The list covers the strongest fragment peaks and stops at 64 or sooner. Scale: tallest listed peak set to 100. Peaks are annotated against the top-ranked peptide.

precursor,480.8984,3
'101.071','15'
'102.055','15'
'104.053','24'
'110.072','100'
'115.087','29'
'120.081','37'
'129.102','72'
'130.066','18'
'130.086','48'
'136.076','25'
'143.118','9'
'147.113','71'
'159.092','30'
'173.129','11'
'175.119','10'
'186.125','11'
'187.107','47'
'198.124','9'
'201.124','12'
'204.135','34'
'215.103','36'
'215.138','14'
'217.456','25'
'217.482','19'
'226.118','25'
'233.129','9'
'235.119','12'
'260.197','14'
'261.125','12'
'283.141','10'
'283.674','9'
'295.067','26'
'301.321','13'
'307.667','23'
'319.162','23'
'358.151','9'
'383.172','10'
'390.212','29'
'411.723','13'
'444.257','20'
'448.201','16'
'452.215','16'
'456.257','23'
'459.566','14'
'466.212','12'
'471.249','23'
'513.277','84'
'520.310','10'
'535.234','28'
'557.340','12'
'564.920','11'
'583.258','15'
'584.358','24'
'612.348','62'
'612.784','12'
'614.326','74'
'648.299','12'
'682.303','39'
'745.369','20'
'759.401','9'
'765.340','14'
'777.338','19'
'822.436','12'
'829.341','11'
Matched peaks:
  147.113 y1 +K
  319.162 y3 +GD
  448.201 y4 +E
  535.234 y5 +S
  682.303 y6 +F
  829.341 y7 +M[Oxidation]
  456.257 b4
  513.277 b5 +G
  612.348 b6 +V
  129.102 y1-18
  130.086 y1-17
  765.340 y7-64
  459.566 precursor-64^3
  102.055 immonium E
  104.053 immonium M
  120.081 immonium F
Rank 1: RAIDGVM[Oxidation]FSEGDK
Posterior probability: 98%
Also possible: none
Modifications: oxidation on M7
Molecular formula: C60H97N17O22S
Monoisotopic mass: 1439.6715 Da
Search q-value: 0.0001
Protein: Neural cell adhesion molecule 2 (Ncam2, O35136)
Position in protein: 336-348

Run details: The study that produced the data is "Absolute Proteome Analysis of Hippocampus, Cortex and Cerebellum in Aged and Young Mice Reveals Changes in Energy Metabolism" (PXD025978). This sample is of Mus musculus origin. Experimental condition: strain: C57BL/10J; extract: SDS lysate, MED FASP LysC and trypsin digest. The peptides result from digestion with trypsin. MS instrument: Q Exactive HF | fragmentation: HCD.